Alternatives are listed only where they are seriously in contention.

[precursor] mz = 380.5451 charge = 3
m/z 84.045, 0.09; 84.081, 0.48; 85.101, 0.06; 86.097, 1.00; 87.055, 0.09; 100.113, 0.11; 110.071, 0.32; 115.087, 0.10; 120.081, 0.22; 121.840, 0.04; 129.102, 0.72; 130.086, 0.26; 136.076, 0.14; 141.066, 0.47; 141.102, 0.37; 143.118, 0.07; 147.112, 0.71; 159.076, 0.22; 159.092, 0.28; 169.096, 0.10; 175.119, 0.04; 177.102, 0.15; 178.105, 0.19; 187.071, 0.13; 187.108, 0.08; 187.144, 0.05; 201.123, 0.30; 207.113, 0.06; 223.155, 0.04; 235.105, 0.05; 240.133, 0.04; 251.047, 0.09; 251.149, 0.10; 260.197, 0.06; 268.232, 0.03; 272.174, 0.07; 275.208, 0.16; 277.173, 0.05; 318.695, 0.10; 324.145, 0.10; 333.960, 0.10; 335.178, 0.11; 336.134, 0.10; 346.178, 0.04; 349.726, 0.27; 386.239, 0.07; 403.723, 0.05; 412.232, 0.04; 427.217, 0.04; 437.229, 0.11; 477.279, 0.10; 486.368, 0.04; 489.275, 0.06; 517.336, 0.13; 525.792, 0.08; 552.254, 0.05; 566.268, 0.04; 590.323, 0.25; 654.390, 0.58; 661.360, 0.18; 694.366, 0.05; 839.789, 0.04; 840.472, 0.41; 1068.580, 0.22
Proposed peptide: ADLWHIEKK 99%
Modifications: none
Precursor error: -0.0 ppm
Share of listed intensity explained: 60%
Cleavages seen: 7 of 8
Measured neutral mass: 1138.613 Da
Order taken from the database: I6-E7
Ions assigned: imm. E-H2O at 84.045, imm. K-NH3 at 84.081, imm. L/I at 86.097, imm. H at 110.071, y1-H2O at 129.102, y1-NH3 at 130.086, y1 at 147.112, a2 at 159.076, imm. W at 159.092, b2 at 187.071, int HI-CO at 223.155, int HI at 251.149, y2 at 275.208, y5-H2O²⁺ at 318.695, int WH at 324.145, y3-H2O at 386.239, y6-NH3²⁺ at 412.232, int LWH at 437.229, y7²⁺ at 477.279, y4 at 517.336, y8-H2O²⁺ at 525.792, int DLWH at 552.254, int WHIE at 566.268, y5 at 654.390, y6 at 840.472, y8 at 1068.580

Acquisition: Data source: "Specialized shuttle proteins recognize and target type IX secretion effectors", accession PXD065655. The biological source of the sample is Flavobacterium johnsoniae. Sample details: strain: CJ1827 (streptomycin-resistant derivative of ATCC 17061); material: cell lysate; medium: Casitone Yeast Extract (CYE); extract: anti-GFP co-immunoprecipitation after DSSO cross-linking. Cleavage enzyme: trypsin. Instrument | Q Exactive Plus. Fragments with a clear isotope pattern were recalculated as singly charged ions.